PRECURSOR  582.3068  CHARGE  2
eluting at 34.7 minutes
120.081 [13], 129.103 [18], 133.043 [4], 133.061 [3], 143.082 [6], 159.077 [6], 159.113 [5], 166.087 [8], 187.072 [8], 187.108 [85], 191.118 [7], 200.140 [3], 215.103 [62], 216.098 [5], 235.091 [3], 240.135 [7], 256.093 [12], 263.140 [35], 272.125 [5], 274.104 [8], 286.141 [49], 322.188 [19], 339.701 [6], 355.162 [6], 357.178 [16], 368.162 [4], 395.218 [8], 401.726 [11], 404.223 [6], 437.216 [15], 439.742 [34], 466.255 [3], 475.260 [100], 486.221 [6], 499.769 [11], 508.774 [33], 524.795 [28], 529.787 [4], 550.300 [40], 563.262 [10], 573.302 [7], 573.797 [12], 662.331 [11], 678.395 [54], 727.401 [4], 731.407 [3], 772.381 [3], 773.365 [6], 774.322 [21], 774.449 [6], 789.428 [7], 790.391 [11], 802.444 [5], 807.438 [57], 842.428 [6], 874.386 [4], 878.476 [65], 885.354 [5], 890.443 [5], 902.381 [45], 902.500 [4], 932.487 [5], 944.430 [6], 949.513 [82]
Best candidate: DVAAEKIDRF, probability 99%
Bond coverage: 9 of 9
Species: Homo sapiens
Peak labels:
166.087	y_1 +F
322.188	y_2 +R
437.216	y_3 +D
550.300	y_4 +I
678.395	y_5 +K
339.701	y_5^2
807.438	y_6 +E
404.223	y_6^2
878.476	y_7 +A
439.742	y_7^2
949.513	y_8 +A
475.260	y_8^2
524.795	y_9^2 +V
215.103	b_2 +DV
286.141	b_3 +A
357.178	b_4 +A
486.221	b_5 +E
727.401	b_7 +KI
842.428	b_8 +D
499.769	b_9^2 +R
789.428	y_6-18
395.218	y_6-18^2
932.487	y_8-17
466.255	y_8-18^2
187.108	a_2
573.302	prec-18^2
573.797	prec-17^2
143.082	internal AA
272.125	internal AAE
120.081	imm. F

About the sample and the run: The material is from Homo sapiens. Experimental condition: method: Orbitrap Fusion Lumos, chymotrypsin digest, EThcD. Digestion protease: chymotrypsin. The fragments were produced by HCD.